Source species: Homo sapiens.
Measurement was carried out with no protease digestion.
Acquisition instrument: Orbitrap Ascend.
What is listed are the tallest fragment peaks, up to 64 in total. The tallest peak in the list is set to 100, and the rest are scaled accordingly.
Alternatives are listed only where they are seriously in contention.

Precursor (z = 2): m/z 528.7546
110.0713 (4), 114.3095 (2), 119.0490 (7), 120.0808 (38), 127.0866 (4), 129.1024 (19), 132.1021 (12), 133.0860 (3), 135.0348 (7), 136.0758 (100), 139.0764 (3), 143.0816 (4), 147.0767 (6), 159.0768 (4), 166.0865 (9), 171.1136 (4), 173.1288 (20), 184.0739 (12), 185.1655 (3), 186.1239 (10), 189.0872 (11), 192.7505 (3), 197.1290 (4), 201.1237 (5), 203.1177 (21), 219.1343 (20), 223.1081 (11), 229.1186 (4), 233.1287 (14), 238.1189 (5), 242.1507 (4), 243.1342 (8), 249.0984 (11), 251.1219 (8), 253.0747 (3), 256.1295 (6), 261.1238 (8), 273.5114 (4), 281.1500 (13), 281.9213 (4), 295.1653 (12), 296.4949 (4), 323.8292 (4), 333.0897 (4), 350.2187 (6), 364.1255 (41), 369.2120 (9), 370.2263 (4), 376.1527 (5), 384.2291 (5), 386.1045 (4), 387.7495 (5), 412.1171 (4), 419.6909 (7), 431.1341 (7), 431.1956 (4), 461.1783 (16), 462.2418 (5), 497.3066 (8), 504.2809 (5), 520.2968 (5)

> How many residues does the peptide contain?
Its length is 9 residues.

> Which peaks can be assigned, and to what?
132.1021: y1 +I | 219.1343: y2 +S | 249.0984: b2 +(-17.03)-QH | 364.1255: b3 +D | 461.1783: b4 +P | 419.6909: b7++ +YIT | 201.1237: y2-H2O | 376.1527: DPY internal | 110.0713: immonium H | 136.0758: immonium Y

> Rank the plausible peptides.
(-17.03)-QHDPYITSI
Confidence: 0.95

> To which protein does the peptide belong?
mRNA-decapping enzyme 1A (DCP1A, Q9NPI6), residues 18 to 26.